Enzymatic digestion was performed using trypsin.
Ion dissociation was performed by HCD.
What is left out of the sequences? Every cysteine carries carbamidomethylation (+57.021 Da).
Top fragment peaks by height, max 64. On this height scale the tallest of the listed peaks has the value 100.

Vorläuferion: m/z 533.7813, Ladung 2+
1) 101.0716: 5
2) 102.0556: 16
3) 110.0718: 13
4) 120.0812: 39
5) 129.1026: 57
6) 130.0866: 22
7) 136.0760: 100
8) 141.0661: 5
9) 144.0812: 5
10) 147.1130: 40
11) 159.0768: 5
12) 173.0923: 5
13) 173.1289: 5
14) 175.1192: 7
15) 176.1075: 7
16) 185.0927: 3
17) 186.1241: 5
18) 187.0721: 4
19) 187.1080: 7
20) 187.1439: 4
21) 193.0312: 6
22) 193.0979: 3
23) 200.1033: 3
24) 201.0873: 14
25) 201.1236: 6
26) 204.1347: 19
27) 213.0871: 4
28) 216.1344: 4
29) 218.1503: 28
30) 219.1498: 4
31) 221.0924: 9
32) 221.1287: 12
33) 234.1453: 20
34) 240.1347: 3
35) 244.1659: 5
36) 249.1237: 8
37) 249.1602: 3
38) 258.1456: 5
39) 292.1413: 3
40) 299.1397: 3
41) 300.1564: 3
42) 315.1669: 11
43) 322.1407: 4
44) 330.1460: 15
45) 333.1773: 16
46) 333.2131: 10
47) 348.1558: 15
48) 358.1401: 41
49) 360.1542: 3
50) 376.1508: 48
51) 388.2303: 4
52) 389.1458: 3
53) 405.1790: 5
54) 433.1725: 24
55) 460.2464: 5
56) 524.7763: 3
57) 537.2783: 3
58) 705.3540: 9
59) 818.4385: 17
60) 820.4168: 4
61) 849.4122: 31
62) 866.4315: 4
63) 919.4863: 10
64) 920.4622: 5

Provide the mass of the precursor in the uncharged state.
The calculation (m/z − 1.00728) × 2 returns 1065.548 Da.

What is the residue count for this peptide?
9 residues in total.

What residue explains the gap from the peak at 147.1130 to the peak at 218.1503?
Observed difference: 71.0373. Matching residue: alanine (A). Residue mass: 71.0371.

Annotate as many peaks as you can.
102.0556 [immonium E] | 120.0812 [immonium F] | 129.1026 [y_1-H2O] | 130.0866 [y_1-NH3] | 147.1130 [y_1] | 201.1236 [y_2-NH3] | 218.1503 [y_2] | 221.1287 [a_2] | 249.1237 [b_2] | 315.1669 [y_3-H2O] | 333.1773 [y_3] | 460.2464 [y_8++] | 524.7763 [p-H2O++] | 705.3540 [y_6] | 818.4385 [y_7] | 849.4122 [b_7] | 919.4863 [y_8]

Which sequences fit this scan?
FTISREN(deam)AK (confidence 98%)

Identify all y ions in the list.
y1, y2, y3, y6, y7 and y8.